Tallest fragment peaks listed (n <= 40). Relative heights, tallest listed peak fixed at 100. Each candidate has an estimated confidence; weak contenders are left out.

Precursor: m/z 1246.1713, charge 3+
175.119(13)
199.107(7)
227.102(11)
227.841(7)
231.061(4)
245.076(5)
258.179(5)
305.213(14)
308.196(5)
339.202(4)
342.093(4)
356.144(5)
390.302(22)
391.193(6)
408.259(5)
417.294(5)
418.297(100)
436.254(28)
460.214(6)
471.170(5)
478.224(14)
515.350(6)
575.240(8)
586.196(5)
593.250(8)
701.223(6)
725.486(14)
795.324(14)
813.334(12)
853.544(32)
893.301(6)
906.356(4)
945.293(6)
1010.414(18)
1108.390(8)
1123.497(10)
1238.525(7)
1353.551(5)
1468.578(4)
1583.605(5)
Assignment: (tmtpro)-LPPLQPEEDDDEDEEDDDDLS(ph)QGYDSSER - possible; (tmtpro)-LPPLQPEEDDDEDEEDDDDLSQGYDS(ph)SER - possible
From protein: Chromodomain-helicase-DNA-binding protein 8 (CHD8, Q9HCK8)
Protein positions: 2531-2559
Protein's organism: Homo sapiens
Annotated peaks, taking the likeliest candidate: 175.12 y(1)+; 199.11 int(PE-CO); 227.10 int(PE); 231.06 int(DD); 245.08 int(ED); 305.21 whole tag; 308.20 int(PPL); 339.20 int(PLQ); 356.14 int(PEE); 390.30 a(1)+; 391.19 y(3)+; 418.30 b(1)+; 436.25 int(PPLQ); 460.21 y(4)-H2O+; 471.17 int(PEED); 478.22 y(4)+; 515.35 b(2)+; 575.24 y(5)-H2O+; 586.20 int(PEEDD); 593.25 y(5)+; 701.22 int(PEEDDD); 725.49 b(4)+; 795.32 y(7)-H2O+; 813.33 y(7)+; 853.54 b(5)+; 1010.41 y(9)-H3PO4+; 1108.39 y(9)+; 1123.50 y(10)-H3PO4+; 1238.53 y(11)-H3PO4+; 1353.55 y(12)-H3PO4+; 1468.58 y(13)-H3PO4+; 1583.61 y(14)-H3PO4+

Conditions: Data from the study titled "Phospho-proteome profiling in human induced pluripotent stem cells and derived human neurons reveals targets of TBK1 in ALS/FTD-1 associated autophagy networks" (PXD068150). The sample was taken from Homo sapiens. Recorded for this sample: method: TMTpro 18-plex, Orbitrap HCD MS2. Protease for the digest: trypsin. The data were collected using HCD fragmentation.